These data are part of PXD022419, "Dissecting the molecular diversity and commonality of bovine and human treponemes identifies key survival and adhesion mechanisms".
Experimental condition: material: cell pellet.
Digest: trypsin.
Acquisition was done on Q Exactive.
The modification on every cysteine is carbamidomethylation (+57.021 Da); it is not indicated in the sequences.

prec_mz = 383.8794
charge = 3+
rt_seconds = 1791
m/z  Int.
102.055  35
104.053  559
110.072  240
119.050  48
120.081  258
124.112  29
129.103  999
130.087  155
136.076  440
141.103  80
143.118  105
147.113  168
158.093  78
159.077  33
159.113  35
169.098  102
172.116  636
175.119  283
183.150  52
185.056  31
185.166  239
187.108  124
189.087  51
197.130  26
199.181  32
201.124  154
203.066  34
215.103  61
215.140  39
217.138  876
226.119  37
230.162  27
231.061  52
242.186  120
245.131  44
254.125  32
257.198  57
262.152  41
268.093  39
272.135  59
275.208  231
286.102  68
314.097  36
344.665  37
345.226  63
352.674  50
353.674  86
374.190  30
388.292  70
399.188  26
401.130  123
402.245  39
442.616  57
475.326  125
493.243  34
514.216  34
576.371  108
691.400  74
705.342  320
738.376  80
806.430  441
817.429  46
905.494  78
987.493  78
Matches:
#1 MIVDDTSLKK (99%)
Modifications: none | Chemical formula: C49H88N12O17S | Calculated mass: 1148.6111 Da | Error: +4.6 ppm | Order not shown by the fragments: M1-I2
Interpreted peaks: imm(M) (104.053) | y1-H2O (129.103) | y1-NH3 (130.087) | y1 (147.113) | a2 (217.138) | b2 (245.131) | y2-H2O (257.198) | y2 (275.208) | y3 (388.292) | y4 (475.326) | y5 (576.371) | y6 (691.400) | y7 (806.430) | y8 (905.494)